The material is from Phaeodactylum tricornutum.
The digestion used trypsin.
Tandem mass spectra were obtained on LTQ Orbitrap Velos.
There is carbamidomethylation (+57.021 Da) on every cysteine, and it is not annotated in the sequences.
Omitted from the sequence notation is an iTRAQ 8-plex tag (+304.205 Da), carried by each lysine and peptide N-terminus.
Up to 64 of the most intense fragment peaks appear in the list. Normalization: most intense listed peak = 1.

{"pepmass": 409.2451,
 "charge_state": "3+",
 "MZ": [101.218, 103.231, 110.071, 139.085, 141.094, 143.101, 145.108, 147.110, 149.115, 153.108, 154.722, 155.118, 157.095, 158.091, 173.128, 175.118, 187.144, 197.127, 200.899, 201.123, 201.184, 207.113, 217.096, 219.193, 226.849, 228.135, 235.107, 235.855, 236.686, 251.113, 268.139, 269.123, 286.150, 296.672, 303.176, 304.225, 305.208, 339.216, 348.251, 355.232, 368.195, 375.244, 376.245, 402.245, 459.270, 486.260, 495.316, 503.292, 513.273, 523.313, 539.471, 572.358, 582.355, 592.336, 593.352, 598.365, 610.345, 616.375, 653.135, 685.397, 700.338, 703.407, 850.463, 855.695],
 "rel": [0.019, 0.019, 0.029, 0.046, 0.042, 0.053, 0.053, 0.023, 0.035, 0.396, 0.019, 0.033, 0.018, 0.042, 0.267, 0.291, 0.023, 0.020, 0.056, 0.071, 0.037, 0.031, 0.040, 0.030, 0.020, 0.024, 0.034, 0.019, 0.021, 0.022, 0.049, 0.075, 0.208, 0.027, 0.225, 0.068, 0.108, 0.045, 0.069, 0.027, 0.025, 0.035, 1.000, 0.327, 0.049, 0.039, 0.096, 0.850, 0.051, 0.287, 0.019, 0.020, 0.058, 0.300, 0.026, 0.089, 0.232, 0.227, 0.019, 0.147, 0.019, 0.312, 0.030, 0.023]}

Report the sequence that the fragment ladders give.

Charge 3+ and m/z 409.2451 put the neutral mass of the precursor at 1224.713 Da.

The y-ion series, read from the C-terminus, with a start of 19.018 (water plus a proton):
y1 175.118: +156.100 = R
y2 303.176: +128.058 = Q
y3 402.245: +99.069 = V
y4 503.292: +101.047 = T
y5 616.375: +113.083 = L/I
y6 703.407: +87.032 = S
y7 850.463: +147.056 = F
Gap between the last y ion and the whole peptide (MH+): 375.26 = A with the terminal +304.21

Stepping through the b ions from the N-terminus, beginning from a proton (1.007):
b1 376.245: +375.238 = A with the terminal +304.21
b2 523.313: +147.068 = F
b3 610.345: +87.032 = S

Sequence matched: AFSLTVQR (theoretical mass 1224.713 Da). These steps cannot tell L from I.

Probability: 0.99
Peak annotations:
175.118	y1
303.176	y2
402.245	y3
503.292	y4
616.375	y5
703.407	y6
850.463	y7
376.245	b1
523.313	b2
610.345	b3
158.091	y1-NH3
286.150	y2-NH3
486.260	y4-NH3
598.365	y5-H2O
685.397	y6-H2O
592.336	b3-H2O
348.251	a1
495.316	a2
582.355	a3
173.128	internal SL-CO
201.123	internal SL
207.113	internal FS-CO
217.096	internal FS-H2O
228.135	internal VQ
235.107	internal FS